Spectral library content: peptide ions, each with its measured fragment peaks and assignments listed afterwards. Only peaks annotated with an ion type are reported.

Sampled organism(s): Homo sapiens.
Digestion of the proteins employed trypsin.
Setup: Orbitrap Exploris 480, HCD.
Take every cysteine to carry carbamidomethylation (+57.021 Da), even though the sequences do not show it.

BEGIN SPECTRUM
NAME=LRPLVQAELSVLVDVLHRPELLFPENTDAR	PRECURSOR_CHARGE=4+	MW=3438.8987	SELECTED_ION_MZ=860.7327
        MZ  Rel. Int. Annotation
   120.081         52 immonium F
   173.129         11 LS-CO internal
   175.119         23         y1
   185.165         16 LV-CO internal
   187.108          7 SV internal
   200.139          7 VQ-CO internal
   201.087          8 AE internal
   201.123          8 LS internal
   213.160         10 LV internal
   227.102          7 PE internal
   228.135         10 VQ internal
   246.156         53         y2
   253.165         11     b2-NH3
   261.159          6 LF internal
   270.192          8         b2
   328.186          7 LVD internal
   354.231          7       b6++
   389.749         16       b7++
   401.688         16       y7++
   454.271         19       b8++
   480.327         10         b4
   510.813         19       b9++
   545.325         25  b10-H2O++
   554.327         16      b10++
   576.271          9         y5
   579.395         11         b5
   594.857         28  b11-H2O++
   660.405         12      b12++
   707.453         13         b6
   778.489         14         b7
   779.408         10      y13++
   802.369         48         y7
   831.154         10     b22+++
   845.131          8     y22+++
   847.930         19      y14++
   904.475         26      y15++
   907.536         44         b8
   949.442         15         y8
   954.011         42      y16++
  1011.524         62      y17++
  1020.613         11         b9
  1061.056        100      y18++
  1089.648         23    b10-H2O
  1107.648         18        b10
  1117.594         50      y19++
  1167.129         17      y20++
  1206.719         31        b11
  1210.656         43      y21++
  1246.238          8      b22++
  1267.192         12      y22++
  1319.794         25        b12
  1367.228          6      y24++
END SPECTRUM
How sure: almost certain, 99%

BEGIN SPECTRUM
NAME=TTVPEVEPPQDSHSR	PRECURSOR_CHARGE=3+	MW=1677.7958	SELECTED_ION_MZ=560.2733
        MZ  Rel. Int. Annotation
   169.134          1 VP-CO internal
   173.129          2 TV-CO internal
   175.108         11         a2
   175.119          4         y1
   183.113          2 TV-H2O internal
   185.093         44     b2-H2O
   195.113          1 PP internal
   197.129          2 VP internal
   199.108         21 PE-CO internal
   201.124          4 TV internal
   203.103         18         b2
   209.093          1 PE-H2O internal
   211.109          1 EV-H2O internal
   216.099          1 QD-CO internal
   226.119          2 PQ internal
   227.103         44 PE internal
   229.119          5 EV internal
   243.625          2       y4++
   244.093          1 QD internal
   262.151          3         y2
   284.161         19     b3-H2O
   298.176          2 TVP internal
   323.172          1 PPQ internal
   326.172         21 VPE internal
   358.163          1 EVE internal
   399.210          3         y3
   413.695          8       y7++
   427.220          5 TVPE internal
   438.199          3 PPQD internal
   453.215          2   y8-H2O++
   455.214         23 PEVE internal
   459.886         16     y12+++
   462.221         58       y8++
   486.242         12         y4
   517.737          9   y9-H2O++
   526.743          1       y9++
   552.267          6 PEVEP internal
   576.277          1      y10++
   601.270         11         y5
   631.793          2  y11-H2O++
   640.796          2      y11++
   649.321          1 PEVEPP internal
   680.322          1  y12-H2O++
   689.324          9      y12++
   729.329          6         y6
   809.362          1     y7-NH3
   826.379         23         y7
   905.423          3     y8-H2O
   923.434        100         y8
  1034.468          4     y9-H2O
  1052.477         18         y9
  1151.545         15        y10
END SPECTRUM
How sure: almost certain, 99%

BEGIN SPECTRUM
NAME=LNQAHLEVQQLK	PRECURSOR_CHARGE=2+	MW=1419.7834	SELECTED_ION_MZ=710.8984
        MZ  Rel. Int. Annotation
   129.103         42     y1-H2O
   130.087         25     y1-NH3
   147.113         48         y1
   172.109          4 QA-CO internal
   200.104          6 QA internal
   200.140          7         a2
   209.104          6 AH internal
   211.108         10     b2-NH3
   228.135         35         b2
   242.186          6     y2-H2O
   243.109         15 NQ internal
   251.151          8 HL internal
   257.125          8 QQ internal
   260.197         34         y2
   314.147         10 NQA internal
   339.167         13     b3-NH3
   356.193         42         b3
   370.245         10     y3-H2O
   371.228         12     y3-NH3
   388.256         17         y3
   403.711          5       b7++
   410.203          4     b4-NH3
   427.231         16         b4
   453.247          5       b8++
   479.262          5 HLEV internal
   497.788         28       y8++
   499.287         12     y4-NH3
   516.315         20         y4
   517.275         15       b9++
   533.306          9       y9++
   536.295         25         a5
   547.262          4     b5-NH3
   564.289         34         b5
   572.791          4  b10-NH3++
   581.305         12      b10++
   588.331         16  y10-H2O++
   588.825         21  y10-NH3++
   597.336         12      y10++
   615.384         28         y5
   645.844          9  y11-NH3++
   649.378         12         a6
   654.358         34      y11++
   677.373         27         b6
   702.387         30    p-NH3++
   726.414          4     y6-H2O
   744.426         51         y6
   778.423          5         a7
   789.392         10     b7-NH3
   806.417         56         b7
   840.484          4     y7-NH3
   857.510         79         y7
   877.489          6         a8
   888.461          6     b8-NH3
   905.485         55         b8
   976.559          4     y8-H2O
   994.569        100         y8
  1016.519          6     b9-NH3
  1033.544         52         b9
  1065.607         54         y9
  1144.575          8    b10-NH3
  1161.602         41        b10
  1176.642         11    y10-NH3
  1193.666         15        y10
  1274.688         13        b11
END SPECTRUM
How sure: almost certain, 99%